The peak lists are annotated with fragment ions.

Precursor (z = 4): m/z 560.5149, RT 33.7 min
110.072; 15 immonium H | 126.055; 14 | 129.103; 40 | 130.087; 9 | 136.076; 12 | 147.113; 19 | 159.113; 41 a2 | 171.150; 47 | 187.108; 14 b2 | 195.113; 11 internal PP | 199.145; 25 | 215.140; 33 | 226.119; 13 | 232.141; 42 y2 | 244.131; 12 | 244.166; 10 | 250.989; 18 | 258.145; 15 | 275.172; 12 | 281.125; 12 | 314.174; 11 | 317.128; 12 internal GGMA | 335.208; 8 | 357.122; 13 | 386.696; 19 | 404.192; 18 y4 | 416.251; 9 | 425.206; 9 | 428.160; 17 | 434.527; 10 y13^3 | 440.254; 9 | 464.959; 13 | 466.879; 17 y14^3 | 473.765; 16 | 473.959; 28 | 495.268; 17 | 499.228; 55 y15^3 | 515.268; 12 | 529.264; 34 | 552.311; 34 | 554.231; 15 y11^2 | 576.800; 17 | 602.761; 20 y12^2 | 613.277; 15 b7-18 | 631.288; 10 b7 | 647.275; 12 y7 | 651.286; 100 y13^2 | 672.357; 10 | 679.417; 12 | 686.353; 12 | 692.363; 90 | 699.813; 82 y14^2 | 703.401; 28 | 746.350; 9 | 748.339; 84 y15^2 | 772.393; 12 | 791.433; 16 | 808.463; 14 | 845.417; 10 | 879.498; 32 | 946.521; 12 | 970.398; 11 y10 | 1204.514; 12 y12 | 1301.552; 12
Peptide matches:
  SVQGGMALPPPPHGHEGADGDGR	0.99
PTMs: none
Matched intensity: 42%
Precursor neutral mass: 2238.030 Da
Order not shown by the fragments: S1-V2, Q3-A7, G14-E16, G17-D19, G20-D21, G22-R23

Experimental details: Organism: Homo sapiens. Fragmentation: HCD.